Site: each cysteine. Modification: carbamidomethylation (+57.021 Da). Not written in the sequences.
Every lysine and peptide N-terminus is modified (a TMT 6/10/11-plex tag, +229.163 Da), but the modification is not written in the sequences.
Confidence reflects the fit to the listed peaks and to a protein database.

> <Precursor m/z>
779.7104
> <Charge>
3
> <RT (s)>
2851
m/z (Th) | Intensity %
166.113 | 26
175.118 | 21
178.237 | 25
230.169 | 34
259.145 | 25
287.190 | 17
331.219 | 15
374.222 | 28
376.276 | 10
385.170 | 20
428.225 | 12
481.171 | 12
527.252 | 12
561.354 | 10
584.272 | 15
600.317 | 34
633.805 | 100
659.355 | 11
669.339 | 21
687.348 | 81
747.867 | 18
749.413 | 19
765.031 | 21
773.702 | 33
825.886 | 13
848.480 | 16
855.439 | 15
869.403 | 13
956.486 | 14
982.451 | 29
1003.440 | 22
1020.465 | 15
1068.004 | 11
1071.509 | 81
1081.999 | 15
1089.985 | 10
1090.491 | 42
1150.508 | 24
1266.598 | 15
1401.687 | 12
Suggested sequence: GSPESPATDVFGSTEEGERR
Certainty: 99%
Calculated monoisotopic mass: 2336.1083 Da
Precursor error: +0.4 ppm
Backbone bonds with an ion: 12 of 19
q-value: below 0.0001
Order not fixed by the main ion series: P3-E4, P6-A7, G12-E16, G17-E18
Marked peaks: y2^2 = 166.113, y1 = 175.118, cleaved tag = 230.169, y4^2 = 259.145, b1 = 287.190, y2 = 331.219, b2 = 374.222, internal ESPA = 385.170, y10^2 = 584.272, b4 = 600.317, y11^2 = 633.805, a5 = 659.355, b5-H2O = 669.339, b5 = 687.348, prec-H2O^3 = 773.702, y15^2 = 825.886, b7 = 855.439, y16^2 = 869.403, b8 = 956.486, y18^2 = 982.451, y9-NH3 = 1003.440, y9 = 1020.465, b9 = 1071.509, b19^2 = 1081.999, y10-NH3 = 1150.508, y11 = 1266.598

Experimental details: Derived from Felis catus. Sample details: material: kidney cortex. Digestion protease: trypsin. Acquisition instrument: Orbitrap Fusion Lumos.